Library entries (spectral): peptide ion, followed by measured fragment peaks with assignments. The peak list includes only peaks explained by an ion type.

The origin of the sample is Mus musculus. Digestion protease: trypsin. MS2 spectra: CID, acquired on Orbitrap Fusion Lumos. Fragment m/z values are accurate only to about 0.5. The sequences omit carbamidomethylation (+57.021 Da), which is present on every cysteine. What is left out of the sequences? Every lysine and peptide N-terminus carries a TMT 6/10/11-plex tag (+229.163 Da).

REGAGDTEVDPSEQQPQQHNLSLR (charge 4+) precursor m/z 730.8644
* 408.4 | 58 <b6²⁺>
* 523.6 | 23 <b8²⁺>
* 547.1 | 68 <y9²⁺>
* 555.3 | 16 <b3-NH3>
* 602.5 | 24 <y5>
* 630.4 | 87 <b10²⁺>
* 643.3 | 11 <b4>
* 679.1 | 21 <b11²⁺>
* 713.5 | 100 <b12-H2O²⁺>
* 722.4 | 35 <b12²⁺ or y6-NH3>
* 815.5 | 19 <b6>
* 831.8 | 91 <y14²⁺>
* 851.3 | 32 <b14²⁺>
* 867.5 | 9 <y7>
* 914.8 | 22 <b15²⁺>
* 938.7 | 10 <y16²⁺>
* 1092.6 | 51 <y9>
* 1259.7 | 15 <b10>
* 1260.6 | 14 <b10+i>
Chance of being right: 0.99

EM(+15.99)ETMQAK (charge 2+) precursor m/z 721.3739
* 376.3 | 3 <y1>
* 447.3 | 1 <y2>
* 635.3 | 1 <b3>
* 689.4 | 100 <y4-NH3>
* 690.6 | 2 <y4-NH3+i>
* 712.5 | 5 <p-H2O²⁺>
* 995.5 | 1 <b6>
Chance of being right: 0.98

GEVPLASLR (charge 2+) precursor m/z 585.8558
* 175.1 | 17 <y1>
* 271.2 | 8 <y2-NH3 or y5-H2O²⁺>
* 287.2 | 10 <b1>
* 358.2 | 14 <y3-NH3>
* 375.2 | 6 <y3>
* 388.3 | 19 <a2>
* 416.3 | 89 <b2>
* 417.3 | 5 <b2+i>
* 446.3 | 9 <y4>
* 487.3 | 20 <a3>
* 515.3 | 100 <b3>
* 516.4 | 10 <b3+i>
* 577.0 | 86 <p-H2O²⁺>
* 612.4 | 6 <b4>
* 639.4 | 7 <y6-NH3>
* 656.4 | 67 <y6>
* 657.4 | 20 <y6+i>
* 697.5 | 11 <a5>
* 725.5 | 50 <b5>
* 726.4 | 8 <b5+i>
* 755.5 | 59 <y7>
* 756.6 | 17 <y7+i>
* 768.5 | 8 <a6>
* 796.5 | 53 <b6>
* 797.5 | 13 <b6+i>
* 865.6 | 33 <b7-H2O>
* 883.5 | 49 <b7>
* 884.6 | 25 <y8>
* 978.6 | 27 <b8-H2O>
* 979.6 | 9 <b8-H2O+i>
* 996.6 | 33 <b8>
* 997.6 | 15 <b8+i>
Chance of being right: 0.99

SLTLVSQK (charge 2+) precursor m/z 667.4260
* 289.2 | 9 <a1>
* 317.2 | 24 <b1>
* 376.3 | 40 <y1>
* 402.2 | 12 <y5²⁺ or a2>
* 430.3 | 33 <b2>
* 486.4 | 5 <y2-H2O>
* 487.3 | 12 <y2-NH3>
* 504.4 | 32 <y2>
* 513.3 | 10 <b3-H2O>
* 531.4 | 44 <b3>
* 532.3 | 13 <b3+i>
* 591.4 | 100 <y3>
* 592.4 | 16 <y3+i>
* 626.5 | 15 <b4-H2O>
* 644.4 | 66 <b4>
* 658.6 | 64 <p-H2O²⁺>
* 690.5 | 61 <y4>
* 743.5 | 71 <b5>
* 744.5 | 15 <b5+i>
* 803.6 | 47 <y5>
* 804.7 | 12 <y5+i>
* 812.6 | 7 <b6-H2O>
* 830.6 | 19 <b6>
* 886.6 | 5 <y6-H2O>
* 904.6 | 42 <y6>
* 905.7 | 10 <y6+i>
* 940.7 | 12 <b7-H2O>
* 958.5 | 17 <b7>
* 959.5 | 7 <b7+i>
* 1017.8 | 27 <y7>
* 1018.7 | 8 <y7+i>
Chance of being right: 0.99